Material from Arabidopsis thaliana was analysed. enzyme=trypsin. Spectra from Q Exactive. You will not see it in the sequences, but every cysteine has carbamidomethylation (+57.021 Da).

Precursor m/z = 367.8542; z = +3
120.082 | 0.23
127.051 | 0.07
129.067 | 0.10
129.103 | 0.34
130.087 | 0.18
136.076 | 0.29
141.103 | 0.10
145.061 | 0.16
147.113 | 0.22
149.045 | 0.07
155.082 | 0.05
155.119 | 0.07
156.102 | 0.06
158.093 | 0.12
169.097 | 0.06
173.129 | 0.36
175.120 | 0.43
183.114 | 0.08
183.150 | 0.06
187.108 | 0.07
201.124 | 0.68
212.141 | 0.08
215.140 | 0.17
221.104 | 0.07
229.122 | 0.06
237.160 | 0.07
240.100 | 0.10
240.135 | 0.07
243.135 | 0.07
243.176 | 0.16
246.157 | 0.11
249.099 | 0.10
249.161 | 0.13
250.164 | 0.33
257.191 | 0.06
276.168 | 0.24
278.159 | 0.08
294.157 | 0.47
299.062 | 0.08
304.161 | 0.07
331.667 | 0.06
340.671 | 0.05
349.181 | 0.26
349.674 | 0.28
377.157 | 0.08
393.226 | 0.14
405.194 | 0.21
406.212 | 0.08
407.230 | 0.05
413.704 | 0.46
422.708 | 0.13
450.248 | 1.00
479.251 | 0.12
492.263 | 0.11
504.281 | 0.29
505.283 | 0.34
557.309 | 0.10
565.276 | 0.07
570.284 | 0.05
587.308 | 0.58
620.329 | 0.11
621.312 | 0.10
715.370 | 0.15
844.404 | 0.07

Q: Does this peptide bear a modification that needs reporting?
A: No modification to report.

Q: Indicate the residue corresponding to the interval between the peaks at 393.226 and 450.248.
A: The step is 57.022; glycine (G) has residue mass 57.021 and matches it.

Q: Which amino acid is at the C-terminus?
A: The residue is arginine (R).

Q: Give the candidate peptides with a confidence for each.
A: GSLEQHGFAR - high, 99%

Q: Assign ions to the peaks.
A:
ion	m/z
imm(F)	120.082
b2-H2O	127.051
b2	145.061
y1-NH3	158.093
int SL-CO	173.129
y1	175.120
int SL-H2O	183.114
int SL	201.124
int LE-CO	215.140
b3-H2O	240.135
int LE	243.135
y2	246.157
y5²⁺	294.157
y6-NH3²⁺	349.674
y3	393.226
y7-H2O²⁺	413.704
y7²⁺	422.708
y4	450.248
y8²⁺	479.251
y5-NH3	570.284
y5	587.308
y6	715.370
y7	844.404

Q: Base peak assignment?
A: For m/z 450.248, the assignment is y4: the last 4 residues (GFAR), charge 1+.

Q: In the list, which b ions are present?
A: b2.

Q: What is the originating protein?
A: glucose-6-phosphate 1-epimerase (At4g23730, A0A1P8B8W1), residues 87 to 96.

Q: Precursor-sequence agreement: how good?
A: Theory gives m/z 367.8527; the error is then +4.0 ppm.